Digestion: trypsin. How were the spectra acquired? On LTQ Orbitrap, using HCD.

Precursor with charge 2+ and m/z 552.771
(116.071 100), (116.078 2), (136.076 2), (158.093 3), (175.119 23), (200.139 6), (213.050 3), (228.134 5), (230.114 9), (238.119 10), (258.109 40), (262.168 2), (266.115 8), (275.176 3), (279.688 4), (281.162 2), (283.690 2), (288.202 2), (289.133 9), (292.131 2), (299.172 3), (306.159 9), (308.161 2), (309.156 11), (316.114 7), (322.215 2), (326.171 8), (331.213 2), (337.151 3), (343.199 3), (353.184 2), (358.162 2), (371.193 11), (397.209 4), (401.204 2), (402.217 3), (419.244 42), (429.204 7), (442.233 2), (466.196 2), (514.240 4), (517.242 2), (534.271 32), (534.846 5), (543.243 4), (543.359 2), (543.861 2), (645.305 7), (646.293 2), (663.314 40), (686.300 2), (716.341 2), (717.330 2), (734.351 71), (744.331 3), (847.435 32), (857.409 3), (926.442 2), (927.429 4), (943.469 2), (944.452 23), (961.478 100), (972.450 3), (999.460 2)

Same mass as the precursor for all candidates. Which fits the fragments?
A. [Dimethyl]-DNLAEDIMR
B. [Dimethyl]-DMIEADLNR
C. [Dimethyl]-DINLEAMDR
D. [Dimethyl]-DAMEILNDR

Answer: A
Matching b and y ions: 12 for A, 3 for B, 4 for C and 2 for D.

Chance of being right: 0.90
What each peak is:
175.119: y1
306.159: y2
419.244: y3
534.271: y4
663.314: y5
734.351: y6
847.435: y7
961.478: y8
258.109: b2
371.193: b3
442.233: b4
686.300: b6
158.093: y1-NH3
289.133: y2-NH3
402.217: y3-NH3
517.242: y4-NH3
645.305: y5-H2O
646.293: y5-NH3
716.341: y6-H2O
717.330: y6-NH3
943.469: y8-H2O
944.452: y8-NH3
353.184: b3-H2O
116.071: a1
230.114: a2
343.199: a3
200.139: internal-NL-CO
228.134: internal-NL
299.172: internal-NLA
316.114: internal-AED
358.162: internal-EDI